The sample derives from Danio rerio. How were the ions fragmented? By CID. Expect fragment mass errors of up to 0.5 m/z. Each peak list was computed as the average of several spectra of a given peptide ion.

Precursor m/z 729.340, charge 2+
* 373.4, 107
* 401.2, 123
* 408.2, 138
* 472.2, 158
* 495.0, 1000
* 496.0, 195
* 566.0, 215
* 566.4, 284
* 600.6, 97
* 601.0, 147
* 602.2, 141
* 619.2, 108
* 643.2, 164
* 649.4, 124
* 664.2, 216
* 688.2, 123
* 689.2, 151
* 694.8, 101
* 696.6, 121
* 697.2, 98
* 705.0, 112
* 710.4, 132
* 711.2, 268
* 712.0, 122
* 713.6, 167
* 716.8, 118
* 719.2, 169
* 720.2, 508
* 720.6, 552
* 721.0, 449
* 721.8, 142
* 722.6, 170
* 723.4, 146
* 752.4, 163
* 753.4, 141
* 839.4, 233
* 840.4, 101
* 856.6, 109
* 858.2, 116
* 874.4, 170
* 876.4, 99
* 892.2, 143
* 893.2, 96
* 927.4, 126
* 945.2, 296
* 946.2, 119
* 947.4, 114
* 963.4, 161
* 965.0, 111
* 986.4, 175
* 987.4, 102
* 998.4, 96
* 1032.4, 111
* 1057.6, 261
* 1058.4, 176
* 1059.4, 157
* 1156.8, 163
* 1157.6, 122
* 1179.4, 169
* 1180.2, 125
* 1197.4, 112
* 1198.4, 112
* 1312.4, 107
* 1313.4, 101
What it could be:
1) ATEVAM[Oxidation]SWASFNK, 99%
Elemental formula: C64H96N16O21S; Theoretical neutral mass: 1456.6657 Da; Residues whose order the peaks leave open: A1-V4, N12-K13
Assignments: 401.2 b4+, 408.2 y3+, 472.2 b5+, 495.0 y4+, 496.0 y4+ 13C, 566.4 y5+, 619.2 b6+, 688.2 b7-H2O+, 720.6 precursor-H2O++, 752.4 y6+, 839.4 y7+, 840.4 y7+ 13C, 874.4 b8-H2O+, 892.2 b8+, 893.2 b8+ 13C, 963.4 b9+, 986.4 y8+, 987.4 y8+ 13C, 1032.4 b10-H2O+, 1057.6 y9+, 1058.4 y9+ 13C, 1197.4 b11+